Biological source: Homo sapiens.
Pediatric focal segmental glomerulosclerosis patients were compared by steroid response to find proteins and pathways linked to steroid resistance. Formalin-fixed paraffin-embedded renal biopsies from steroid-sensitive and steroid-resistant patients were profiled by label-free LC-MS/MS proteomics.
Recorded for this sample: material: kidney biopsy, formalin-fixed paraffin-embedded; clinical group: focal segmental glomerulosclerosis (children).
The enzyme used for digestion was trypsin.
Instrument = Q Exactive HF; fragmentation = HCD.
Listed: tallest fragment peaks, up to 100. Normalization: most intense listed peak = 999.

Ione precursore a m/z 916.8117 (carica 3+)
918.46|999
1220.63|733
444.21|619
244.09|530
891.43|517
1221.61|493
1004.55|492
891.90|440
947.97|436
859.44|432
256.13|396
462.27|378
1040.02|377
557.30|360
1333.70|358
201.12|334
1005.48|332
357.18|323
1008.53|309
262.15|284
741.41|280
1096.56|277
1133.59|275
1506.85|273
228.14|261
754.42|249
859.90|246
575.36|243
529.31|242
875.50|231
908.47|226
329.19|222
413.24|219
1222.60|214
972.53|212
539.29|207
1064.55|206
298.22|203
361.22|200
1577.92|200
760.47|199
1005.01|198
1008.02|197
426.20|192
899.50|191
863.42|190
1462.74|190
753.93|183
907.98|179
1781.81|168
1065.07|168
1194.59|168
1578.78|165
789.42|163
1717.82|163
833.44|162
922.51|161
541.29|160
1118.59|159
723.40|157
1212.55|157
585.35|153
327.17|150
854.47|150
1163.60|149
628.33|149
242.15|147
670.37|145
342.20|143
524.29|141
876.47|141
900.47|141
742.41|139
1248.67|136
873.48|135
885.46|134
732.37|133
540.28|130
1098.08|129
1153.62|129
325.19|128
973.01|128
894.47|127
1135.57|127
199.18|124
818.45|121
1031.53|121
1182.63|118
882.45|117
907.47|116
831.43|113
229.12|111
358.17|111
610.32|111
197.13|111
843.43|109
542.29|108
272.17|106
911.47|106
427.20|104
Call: SLQDIIAILGM(+15.99)DELSEEDK(+57.02)LTVSR (0.80) / SLQDIIAILGM(+15.99)DELSEED(+57.02)KLTVSR (0.10)
Localization is not certain.
Protein match: ATP synthase F(1) complex subunit beta, mitochondrial (ATP5F1B, P06576) | Residues: 433-456 | Protein's organism: Homo sapiens | Neutral mass: 2747.413 Da
Assigned peaks for the first candidate: 201.12 is b2 | 262.15 is y2 | 329.19 is b3 | 342.20 is internal DII | 357.18 is internal LQD | 361.22 is y3 | 413.24 is internal DIIA | 426.20 is b4-H2O | 444.21 is b4 | 462.27 is y4 | 539.29 is b5-H2O | 540.28 is b5-NH3 | 557.30 is b5 | 575.36 is y5 | 670.37 is b6 | 723.40 is b7-H2O | 741.41 is b7 | 760.47 is y6 | 875.50 is y7 | 891.43 is y15++ | 947.97 is y16++ | 1004.55 is y8 | 1008.02 is y18-CH4SO++ | 1008.53 is y18-CH4SO++ isotope | 1040.02 is y18++ | 1096.56 is y19++ | 1133.59 is y9 | 1135.57 is b20-NH3++ | 1153.62 is b11-H2O | 1194.59 is b21++ | 1220.63 is y10 | 1333.70 is y11 | 1462.74 is y12 | 1781.81 is y15